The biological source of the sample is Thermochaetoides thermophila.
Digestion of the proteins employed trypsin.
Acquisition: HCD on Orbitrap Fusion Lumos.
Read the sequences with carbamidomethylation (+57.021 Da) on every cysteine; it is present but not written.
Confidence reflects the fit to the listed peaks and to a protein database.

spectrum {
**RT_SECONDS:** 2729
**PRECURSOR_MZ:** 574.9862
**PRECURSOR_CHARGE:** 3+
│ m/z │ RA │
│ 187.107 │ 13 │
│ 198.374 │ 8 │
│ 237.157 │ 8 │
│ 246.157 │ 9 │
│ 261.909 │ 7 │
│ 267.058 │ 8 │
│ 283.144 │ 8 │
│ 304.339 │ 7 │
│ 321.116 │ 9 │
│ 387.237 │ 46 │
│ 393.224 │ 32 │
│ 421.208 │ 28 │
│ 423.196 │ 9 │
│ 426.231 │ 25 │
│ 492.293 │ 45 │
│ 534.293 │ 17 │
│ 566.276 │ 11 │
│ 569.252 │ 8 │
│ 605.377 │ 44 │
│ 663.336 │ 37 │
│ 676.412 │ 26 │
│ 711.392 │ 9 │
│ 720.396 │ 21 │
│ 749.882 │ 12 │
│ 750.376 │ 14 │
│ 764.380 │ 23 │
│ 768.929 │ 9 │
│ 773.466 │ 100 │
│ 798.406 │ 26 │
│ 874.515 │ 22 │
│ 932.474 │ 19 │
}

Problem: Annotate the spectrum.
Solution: 246.157: y2 +AR; 393.224: y3 +F; 492.293: y4 +V; 605.377: y5 +I; 676.412: y6 +A; 773.466: y7 +P; 387.237: y7²⁺; 874.515: y8 +T; 768.929: y14²⁺; 187.107: b2 +VS; 720.396: b7; 711.392: y13-H2O²⁺; 932.474: b9-H2O; 421.208: internal-PPPE; 534.293: internal-PPPEI; 663.336: internal-PPPEIE

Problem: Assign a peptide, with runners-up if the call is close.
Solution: VSPPPEIETPAIVFAR
Probability correct: 0.99

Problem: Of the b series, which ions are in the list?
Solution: b2 and b7.

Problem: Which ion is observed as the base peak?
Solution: Assignment for m/z 773.466: y7, i.e. the last 7 residues (PAIVFAR), charge 1+.

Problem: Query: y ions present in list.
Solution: y2, y3, y4, y5, y6, y7, y8 and y14.